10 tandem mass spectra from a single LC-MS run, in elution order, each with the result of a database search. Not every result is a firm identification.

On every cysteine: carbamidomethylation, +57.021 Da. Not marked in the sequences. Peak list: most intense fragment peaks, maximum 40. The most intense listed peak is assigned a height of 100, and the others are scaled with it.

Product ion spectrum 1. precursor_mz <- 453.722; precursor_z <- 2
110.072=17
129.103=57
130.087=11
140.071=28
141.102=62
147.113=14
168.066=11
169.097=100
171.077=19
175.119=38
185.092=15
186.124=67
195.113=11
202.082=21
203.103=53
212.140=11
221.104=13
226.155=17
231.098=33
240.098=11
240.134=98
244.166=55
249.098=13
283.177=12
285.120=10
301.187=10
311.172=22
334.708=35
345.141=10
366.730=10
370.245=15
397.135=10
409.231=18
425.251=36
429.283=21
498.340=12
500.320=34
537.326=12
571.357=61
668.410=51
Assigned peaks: no ion series assigned
Assignment: unidentified

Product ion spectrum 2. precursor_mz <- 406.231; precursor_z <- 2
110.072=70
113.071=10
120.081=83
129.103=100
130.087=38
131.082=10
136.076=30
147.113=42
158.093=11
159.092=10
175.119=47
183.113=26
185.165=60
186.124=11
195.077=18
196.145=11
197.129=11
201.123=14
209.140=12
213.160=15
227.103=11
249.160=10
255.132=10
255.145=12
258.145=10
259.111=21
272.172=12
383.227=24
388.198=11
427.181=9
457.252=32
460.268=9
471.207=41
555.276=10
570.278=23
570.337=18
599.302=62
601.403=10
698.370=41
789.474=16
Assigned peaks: no ion series assigned
Assignment: none found

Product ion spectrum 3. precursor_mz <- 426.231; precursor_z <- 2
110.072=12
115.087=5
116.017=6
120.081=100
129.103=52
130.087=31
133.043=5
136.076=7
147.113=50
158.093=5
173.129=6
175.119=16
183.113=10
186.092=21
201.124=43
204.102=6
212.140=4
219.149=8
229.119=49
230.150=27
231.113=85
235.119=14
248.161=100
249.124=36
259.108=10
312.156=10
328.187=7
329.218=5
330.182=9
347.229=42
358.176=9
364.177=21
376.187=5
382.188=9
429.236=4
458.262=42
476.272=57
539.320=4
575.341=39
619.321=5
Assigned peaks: 120.081 (F immonium) | 129.103 (y1-H2O) | 130.087 (y1-NH3) | 147.113 (y1) | 173.129 (internal VT-CO) | 183.113 (internal VT-H2O) | 201.124 (internal VT) | 229.119 (internal LD) | 230.150 (y2-H2O) | 248.161 (y2) | 249.124 (a2) | 259.108 (b2-H2O) | 328.187 (internal LDV) | 329.218 (y3-H2O) | 347.229 (y3) | 376.187 (internal FLD) | 429.236 (internal LDVT) | 575.341 (y5)
Assignment: EFLDVTK
Estimated confidence: 80%
Not ruled out: none found

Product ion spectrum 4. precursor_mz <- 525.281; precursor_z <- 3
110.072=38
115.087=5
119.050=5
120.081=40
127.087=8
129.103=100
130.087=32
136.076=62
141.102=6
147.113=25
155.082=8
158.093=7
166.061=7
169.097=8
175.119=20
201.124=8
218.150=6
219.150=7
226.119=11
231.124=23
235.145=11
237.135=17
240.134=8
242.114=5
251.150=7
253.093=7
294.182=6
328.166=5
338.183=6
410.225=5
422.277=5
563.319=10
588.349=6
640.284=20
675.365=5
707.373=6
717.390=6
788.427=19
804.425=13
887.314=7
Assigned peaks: no ion series assigned
Assignment: none found

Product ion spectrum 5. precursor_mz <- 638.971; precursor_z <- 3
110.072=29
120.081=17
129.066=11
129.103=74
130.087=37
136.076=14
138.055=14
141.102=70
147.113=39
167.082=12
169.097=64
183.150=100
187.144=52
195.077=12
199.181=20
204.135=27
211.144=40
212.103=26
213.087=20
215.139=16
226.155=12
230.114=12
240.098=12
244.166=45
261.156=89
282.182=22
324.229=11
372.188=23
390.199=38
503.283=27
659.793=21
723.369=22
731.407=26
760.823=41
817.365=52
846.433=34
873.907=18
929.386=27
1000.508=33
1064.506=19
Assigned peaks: no ion series assigned
Assignment: unidentified

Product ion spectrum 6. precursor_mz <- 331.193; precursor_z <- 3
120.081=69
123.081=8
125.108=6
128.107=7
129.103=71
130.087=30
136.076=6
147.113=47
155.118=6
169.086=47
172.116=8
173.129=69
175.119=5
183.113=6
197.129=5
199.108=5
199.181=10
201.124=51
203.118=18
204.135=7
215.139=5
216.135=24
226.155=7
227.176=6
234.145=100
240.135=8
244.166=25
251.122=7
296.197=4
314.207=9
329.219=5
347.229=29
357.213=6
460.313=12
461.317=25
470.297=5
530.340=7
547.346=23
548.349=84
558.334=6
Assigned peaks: no ion series assigned
Assignment: unidentified

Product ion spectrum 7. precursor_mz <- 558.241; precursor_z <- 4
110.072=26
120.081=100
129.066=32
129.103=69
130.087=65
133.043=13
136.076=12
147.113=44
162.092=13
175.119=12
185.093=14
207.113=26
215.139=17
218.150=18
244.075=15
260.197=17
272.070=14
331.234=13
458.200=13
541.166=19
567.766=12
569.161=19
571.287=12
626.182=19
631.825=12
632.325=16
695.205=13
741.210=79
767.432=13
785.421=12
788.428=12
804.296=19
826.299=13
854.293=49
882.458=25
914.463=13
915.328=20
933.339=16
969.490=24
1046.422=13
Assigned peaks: no ion series assigned
Assignment: no peptide assigned

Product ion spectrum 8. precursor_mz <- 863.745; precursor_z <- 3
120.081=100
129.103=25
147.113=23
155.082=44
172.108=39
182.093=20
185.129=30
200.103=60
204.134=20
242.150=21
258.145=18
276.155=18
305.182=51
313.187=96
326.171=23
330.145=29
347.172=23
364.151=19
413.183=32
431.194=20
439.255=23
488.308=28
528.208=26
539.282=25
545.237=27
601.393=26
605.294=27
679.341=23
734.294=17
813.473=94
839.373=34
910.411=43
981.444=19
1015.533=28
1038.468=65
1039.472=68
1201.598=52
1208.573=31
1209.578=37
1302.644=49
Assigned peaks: no ion series assigned
Assignment: not identified
Some peaks fit a peptide that may have been co-isolated: LAQLTGESDPDLLVEK, 2+, precursor 864.46. Ions: 147.113 (y1) | 185.129 (b2) | 276.155 (y2) | 313.187 (b3) | 488.308 (y4) | 601.393 (y5) | 813.473 (y7) | 1015.533 (y9) | 1201.598 (y11) | 1302.644 (y12)

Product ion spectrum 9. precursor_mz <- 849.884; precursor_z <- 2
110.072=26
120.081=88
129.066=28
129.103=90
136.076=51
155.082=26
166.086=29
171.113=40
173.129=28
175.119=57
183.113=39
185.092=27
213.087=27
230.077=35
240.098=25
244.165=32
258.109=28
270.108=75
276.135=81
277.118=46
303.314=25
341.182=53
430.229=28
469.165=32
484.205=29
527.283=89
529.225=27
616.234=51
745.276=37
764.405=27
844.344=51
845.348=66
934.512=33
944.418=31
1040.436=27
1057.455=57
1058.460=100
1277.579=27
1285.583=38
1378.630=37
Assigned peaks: no ion series assigned
Assignment: unidentified

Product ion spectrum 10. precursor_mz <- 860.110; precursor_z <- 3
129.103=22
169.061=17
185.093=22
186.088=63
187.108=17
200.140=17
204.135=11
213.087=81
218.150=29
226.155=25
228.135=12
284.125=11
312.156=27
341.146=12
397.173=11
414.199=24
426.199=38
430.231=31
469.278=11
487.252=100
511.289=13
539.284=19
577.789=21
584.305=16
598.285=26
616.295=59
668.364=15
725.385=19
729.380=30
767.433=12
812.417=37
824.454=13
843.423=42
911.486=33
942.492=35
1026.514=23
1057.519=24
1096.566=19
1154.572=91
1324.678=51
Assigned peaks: no ion series assigned
Assignment: no confident match

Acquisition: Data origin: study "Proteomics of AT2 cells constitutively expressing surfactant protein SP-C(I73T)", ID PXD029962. Taxonomy: Mus musculus. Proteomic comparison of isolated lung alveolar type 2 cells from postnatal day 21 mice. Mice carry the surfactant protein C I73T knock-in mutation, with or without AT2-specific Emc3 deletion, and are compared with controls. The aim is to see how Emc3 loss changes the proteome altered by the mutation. Experimental condition: strain: C57BL/6J; material: isolated lung alveolar type 2 cells; genotype: wild type (WT/CreERT). Proteins were cut into peptides with trypsin. Recorded with HCD fragmentation (instrument: Q Exactive HF).